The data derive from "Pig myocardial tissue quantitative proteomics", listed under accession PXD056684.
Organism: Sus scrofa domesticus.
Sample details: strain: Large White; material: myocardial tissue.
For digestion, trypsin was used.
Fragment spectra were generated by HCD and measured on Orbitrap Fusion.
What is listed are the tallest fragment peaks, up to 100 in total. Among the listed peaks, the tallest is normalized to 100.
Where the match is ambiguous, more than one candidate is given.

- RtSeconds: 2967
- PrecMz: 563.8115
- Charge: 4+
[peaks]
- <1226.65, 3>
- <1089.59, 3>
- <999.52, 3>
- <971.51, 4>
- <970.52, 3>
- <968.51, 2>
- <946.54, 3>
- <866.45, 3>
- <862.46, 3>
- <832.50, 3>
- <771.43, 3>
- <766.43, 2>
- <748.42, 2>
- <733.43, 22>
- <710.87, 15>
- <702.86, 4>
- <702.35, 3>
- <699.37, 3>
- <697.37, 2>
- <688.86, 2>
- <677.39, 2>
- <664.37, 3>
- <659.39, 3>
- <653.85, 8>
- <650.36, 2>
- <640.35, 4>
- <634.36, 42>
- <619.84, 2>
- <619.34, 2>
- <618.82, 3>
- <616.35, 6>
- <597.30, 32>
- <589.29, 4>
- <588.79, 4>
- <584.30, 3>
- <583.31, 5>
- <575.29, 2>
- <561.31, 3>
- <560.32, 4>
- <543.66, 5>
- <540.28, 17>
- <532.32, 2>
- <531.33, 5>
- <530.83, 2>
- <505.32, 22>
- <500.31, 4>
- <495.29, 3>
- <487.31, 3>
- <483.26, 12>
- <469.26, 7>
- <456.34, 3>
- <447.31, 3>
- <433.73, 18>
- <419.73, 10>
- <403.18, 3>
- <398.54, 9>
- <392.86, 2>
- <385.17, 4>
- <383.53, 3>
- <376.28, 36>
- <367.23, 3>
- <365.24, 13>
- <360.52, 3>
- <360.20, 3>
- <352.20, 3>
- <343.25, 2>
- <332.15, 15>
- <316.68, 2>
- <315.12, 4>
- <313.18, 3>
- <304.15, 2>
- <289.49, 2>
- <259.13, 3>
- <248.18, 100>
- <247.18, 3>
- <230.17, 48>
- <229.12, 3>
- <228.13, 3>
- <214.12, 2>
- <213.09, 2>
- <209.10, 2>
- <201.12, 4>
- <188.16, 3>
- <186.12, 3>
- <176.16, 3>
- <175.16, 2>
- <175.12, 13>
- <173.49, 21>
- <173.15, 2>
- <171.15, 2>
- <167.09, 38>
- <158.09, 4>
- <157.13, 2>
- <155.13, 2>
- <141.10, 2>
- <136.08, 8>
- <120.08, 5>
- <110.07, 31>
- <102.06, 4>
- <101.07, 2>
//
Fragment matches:
376.28 → y1
505.32 → y2
634.36 → y3
733.43 → y4
832.50 → y5
946.54 → y6
367.23 → b1
561.31 → b2
316.68 → b3²⁺
352.20 → b4²⁺
866.45 → b5
433.73 → b5²⁺
289.49 → b5³⁺
483.26 → b6²⁺
540.28 → b7²⁺
360.52 → b7³⁺
597.30 → b8²⁺
398.54 → b8³⁺
653.85 → b9²⁺
710.87 → b10²⁺
583.31 → b13³⁺
487.31 → y2-H2O
616.35 → y3-H2O
588.79 → b8-NH3²⁺
702.35 → b10-NH3²⁺
186.12 → internal VN-CO
201.12 → internal VE-CO
214.12 → internal VN
228.13 → internal NL
229.12 → internal VE
102.06 → imm. E
110.07 → imm. H
136.08 → imm. Y
230.17 → tag ion
589.29 → b8-NH3²⁺ iso1
702.86 → b10-NH3²⁺ iso1
Suggested sequence: (tmt)-HH(cam)AAYVNNLNVVEEK(tmt)
Confidence in the match: 0.85
Alternative assignments: (tmt)-H(cam)HAAYVNNLNVVEEK(tmt) 0.05
Positional isomers that this scan does not fully resolve.
Modified residues: a TMT 6/10/11-plex tag on the N-terminus, carbamidomethylation on H2 and a TMT 6/10/11-plex tag on K15; Theoretical neutral mass: 2251.2115 Da; Matched intensity: 51%; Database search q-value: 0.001; Measured neutral mass: 2251.217 Da; Stretches of unproven order: none